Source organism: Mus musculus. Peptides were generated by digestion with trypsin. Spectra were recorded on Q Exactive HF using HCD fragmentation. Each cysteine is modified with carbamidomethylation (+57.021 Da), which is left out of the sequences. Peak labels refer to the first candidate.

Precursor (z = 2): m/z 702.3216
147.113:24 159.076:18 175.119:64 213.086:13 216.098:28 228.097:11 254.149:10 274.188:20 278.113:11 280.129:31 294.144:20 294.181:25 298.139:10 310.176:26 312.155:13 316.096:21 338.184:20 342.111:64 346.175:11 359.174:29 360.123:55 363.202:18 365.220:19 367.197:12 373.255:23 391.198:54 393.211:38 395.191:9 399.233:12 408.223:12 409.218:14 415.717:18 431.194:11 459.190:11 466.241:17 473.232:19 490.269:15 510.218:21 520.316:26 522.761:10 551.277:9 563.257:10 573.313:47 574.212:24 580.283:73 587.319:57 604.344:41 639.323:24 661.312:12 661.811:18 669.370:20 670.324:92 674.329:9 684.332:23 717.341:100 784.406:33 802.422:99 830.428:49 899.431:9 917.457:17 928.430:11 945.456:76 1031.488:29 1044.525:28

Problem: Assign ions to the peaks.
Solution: [(175.119, "y1+"), (338.184, "y2+"), (466.241, "y3+"), (580.283, "y4+"), (717.341, "y5+"), (359.174, "y5++"), (830.428, "y6+"), (415.717, "y6++"), (945.456, "y7+"), (473.232, "y7++"), (1044.525, "y8+"), (522.761, "y8++"), (213.086, "b2+"), (360.123, "b3+"), (459.190, "b4+"), (574.212, "b5+"), (563.257, "y4-NH3+"), (928.430, "y7-NH3+"), (342.111, "b3-H2O+"), (395.191, "b4-CH4SO+"), (510.218, "b5-CH4SO+"), (431.194, "a4+"), (670.324, "p-CH4SO++")]

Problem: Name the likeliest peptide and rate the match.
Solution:
* [Gln->pyro-Glu]-QTM[Oxidation]VDLHNQYR (very strong, 99%)

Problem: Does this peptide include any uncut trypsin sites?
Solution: The peptide contains none.

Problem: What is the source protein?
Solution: Peptidase inhibitor 16 (Pi16, Q9ET66), residues 36 to 46.

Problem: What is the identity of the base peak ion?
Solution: m/z 717.341 is y5+: the last 5 residues (HNQYR), charge 1+.

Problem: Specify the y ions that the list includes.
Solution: y1, y2, y3, y4, y5, y6, y7 and y8.